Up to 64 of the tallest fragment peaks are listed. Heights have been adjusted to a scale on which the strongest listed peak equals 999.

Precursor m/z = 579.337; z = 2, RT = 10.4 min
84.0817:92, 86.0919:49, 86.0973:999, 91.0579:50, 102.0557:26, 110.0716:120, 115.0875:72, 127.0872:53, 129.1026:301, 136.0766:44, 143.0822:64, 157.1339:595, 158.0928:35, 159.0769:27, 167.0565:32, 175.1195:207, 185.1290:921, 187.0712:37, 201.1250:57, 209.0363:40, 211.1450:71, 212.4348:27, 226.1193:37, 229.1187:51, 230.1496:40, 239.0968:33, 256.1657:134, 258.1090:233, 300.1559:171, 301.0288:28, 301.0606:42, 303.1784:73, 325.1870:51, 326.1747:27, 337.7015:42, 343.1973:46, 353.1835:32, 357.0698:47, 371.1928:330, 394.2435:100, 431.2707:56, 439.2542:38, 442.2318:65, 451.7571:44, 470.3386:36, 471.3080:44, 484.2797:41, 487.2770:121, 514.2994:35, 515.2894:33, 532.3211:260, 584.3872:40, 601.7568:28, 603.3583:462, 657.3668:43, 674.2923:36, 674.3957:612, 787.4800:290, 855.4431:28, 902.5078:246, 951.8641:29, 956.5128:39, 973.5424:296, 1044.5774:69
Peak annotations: 86.0973 Imm-L/I, 185.1290 b2, 674.3957 y6, 157.1339 a2, 603.3583 y5, 371.1928 b4, 973.5424 y9, 787.4800 y7, 532.3211 y4, 902.5078 y8, 258.1090 int. AAD, 175.1195 y1, 300.1559 int. ADL, 256.1657 b3, 487.2770 y9 2+, 394.2435 y7 2+, 84.0817 Imm-K-NH3, 303.1784 y2, 115.0875 int. AA-CO, 1044.5774 y10, 143.0822 int. AA, 201.1250 int. DL-CO, 431.2707 y3, 229.1187 int. DL, 343.1973 a4, 451.7571 y8 2+, 657.3668 y6-NH3, 337.7015 y6 2+, 484.2797 b5, 230.1496 int. TK, 956.5128 y9-NH3, 187.0712 int. AD, 158.0928 y1-NH3, 515.2894 y4-NH3, 353.1835 b4-H2O, 159.0769 int. AD-CO
Best candidate: LAADLAATKQR [0.99]
Mods: none
Molecular formula: C49H88N16O16
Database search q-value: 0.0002
From protein: Putative Outer membrane protein, OmpA/MotB family (NITMOv2_0198, A0A0K2G6R5)
Neutral mass: 1156.659 Da
Residues the ladder does not order: none

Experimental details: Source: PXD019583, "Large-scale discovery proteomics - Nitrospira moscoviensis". Sample origin: Nitrospira moscoviensis. The sample was digested using trypsin. Instrument | Q Exactive.